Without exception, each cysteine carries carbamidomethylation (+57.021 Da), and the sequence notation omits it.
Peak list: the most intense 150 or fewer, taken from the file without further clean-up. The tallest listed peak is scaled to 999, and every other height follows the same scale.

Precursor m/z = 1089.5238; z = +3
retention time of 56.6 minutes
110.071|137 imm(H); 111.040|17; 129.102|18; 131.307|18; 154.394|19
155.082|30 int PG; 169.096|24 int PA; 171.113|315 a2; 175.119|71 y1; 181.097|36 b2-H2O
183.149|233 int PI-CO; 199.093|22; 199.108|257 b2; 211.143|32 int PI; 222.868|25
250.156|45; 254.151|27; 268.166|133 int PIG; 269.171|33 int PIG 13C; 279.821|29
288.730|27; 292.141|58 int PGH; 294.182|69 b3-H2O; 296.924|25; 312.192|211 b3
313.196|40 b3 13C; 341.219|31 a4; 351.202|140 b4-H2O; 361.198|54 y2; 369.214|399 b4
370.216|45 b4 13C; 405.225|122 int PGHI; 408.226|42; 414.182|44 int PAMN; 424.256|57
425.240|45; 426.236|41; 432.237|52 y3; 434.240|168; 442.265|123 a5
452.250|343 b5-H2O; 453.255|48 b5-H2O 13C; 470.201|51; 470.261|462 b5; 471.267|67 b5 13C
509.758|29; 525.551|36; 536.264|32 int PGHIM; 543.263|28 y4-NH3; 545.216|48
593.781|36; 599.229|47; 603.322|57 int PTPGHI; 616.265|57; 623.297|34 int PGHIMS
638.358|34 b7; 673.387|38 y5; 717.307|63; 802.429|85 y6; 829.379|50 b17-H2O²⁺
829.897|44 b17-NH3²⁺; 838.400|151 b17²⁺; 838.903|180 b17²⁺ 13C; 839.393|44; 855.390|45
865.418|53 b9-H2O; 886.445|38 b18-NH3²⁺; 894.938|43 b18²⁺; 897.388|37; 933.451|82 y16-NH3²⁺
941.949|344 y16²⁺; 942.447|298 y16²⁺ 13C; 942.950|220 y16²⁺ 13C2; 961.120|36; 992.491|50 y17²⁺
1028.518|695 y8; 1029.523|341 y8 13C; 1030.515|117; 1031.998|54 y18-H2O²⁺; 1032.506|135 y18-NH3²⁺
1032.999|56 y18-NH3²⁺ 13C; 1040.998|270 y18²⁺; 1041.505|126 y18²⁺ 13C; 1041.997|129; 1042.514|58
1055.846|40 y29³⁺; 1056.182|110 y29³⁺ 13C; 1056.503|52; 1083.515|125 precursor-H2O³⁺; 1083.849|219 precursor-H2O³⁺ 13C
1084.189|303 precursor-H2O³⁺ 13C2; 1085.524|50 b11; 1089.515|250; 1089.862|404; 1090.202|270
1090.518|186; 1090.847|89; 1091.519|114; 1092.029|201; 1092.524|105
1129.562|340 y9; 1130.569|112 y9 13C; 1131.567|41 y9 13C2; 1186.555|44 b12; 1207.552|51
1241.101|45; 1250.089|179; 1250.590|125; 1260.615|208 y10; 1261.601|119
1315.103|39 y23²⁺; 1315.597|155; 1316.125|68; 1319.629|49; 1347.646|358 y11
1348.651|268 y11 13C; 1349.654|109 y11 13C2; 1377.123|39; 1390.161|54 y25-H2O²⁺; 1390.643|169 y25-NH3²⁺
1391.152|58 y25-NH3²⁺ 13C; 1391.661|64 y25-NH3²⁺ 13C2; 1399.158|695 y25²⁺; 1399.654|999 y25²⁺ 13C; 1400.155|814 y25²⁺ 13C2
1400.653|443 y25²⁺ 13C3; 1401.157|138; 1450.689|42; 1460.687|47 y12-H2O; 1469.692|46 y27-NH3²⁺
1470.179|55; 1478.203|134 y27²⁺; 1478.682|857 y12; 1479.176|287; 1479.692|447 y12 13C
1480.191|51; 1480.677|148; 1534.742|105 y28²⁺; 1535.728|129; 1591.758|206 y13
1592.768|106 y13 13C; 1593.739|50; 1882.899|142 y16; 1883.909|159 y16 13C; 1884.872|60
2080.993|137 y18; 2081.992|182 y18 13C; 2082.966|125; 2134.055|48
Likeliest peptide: TPIGTPAMNMATPTPGHIMSMTPEQ[Deamidated]LQAWR
Match confidence: 90%
Other contenders: TPIGTPAMNMATPTPGHIMSMTPEQLQ[Deamidated]AWR 5%
PTMs: deamidation on Q25; Precursor mass error: +3.2 ppm; Order not shown by the fragments: P6-A7, M8-A11, P15-H17, P23-E24, L26-Q27

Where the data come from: Organism(s): Homo sapiens. Proteins were digested with trypsin. Ions fragmented via HCD.